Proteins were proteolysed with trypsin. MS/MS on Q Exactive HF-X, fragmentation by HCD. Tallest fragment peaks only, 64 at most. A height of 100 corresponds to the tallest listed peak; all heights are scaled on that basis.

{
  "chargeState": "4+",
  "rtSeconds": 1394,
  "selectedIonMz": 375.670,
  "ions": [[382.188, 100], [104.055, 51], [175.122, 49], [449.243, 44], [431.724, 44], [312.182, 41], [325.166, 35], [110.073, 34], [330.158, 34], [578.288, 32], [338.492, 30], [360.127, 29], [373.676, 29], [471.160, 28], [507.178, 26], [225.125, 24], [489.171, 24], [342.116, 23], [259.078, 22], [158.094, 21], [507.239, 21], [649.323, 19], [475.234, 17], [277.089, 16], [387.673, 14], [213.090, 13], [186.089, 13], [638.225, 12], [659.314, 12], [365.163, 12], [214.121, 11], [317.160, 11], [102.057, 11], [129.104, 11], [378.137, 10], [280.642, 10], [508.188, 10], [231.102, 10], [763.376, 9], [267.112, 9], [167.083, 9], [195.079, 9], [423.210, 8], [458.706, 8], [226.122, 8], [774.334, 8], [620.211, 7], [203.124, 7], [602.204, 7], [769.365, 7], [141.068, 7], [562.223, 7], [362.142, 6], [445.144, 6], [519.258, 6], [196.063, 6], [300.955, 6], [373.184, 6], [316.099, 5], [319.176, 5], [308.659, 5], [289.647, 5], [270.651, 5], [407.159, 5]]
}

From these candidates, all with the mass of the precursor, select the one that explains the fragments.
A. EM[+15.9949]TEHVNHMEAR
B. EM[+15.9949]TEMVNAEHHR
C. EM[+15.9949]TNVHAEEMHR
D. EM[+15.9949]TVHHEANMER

B, namely EM[+15.9949]TEMVNAEHHR. Matched b and y ions by option: 4 for A, 14 for B, 4 for C and 3 for D.

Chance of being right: 0.99
Explained peaks:
102.06	a1+
104.06	imm(M)
110.07	imm(H)
158.09	y1-NH3+
175.12	y1+
186.09	internal-NA
213.09	b2-CH4SO+
214.12	internal-VN
225.13	y3++
231.10	internal-TE
259.08	b2-H2O+
267.11	internal-EH
277.09	b2+
280.64	y4-H2O++
289.65	y4++
312.18	y2+
325.17	y5++
360.13	b3-H2O+
362.14	internal-TEM
373.18	y6-H2O++
373.68	y6-NH3++
378.14	b3+
382.19	y6++
423.21	y7-NH3++
431.72	y7++
449.24	y3+
489.17	b4-H2O+
507.18	b4+
578.29	y4+
620.21	b5-H2O+
638.23	b5+
649.32	y5+
763.38	y6+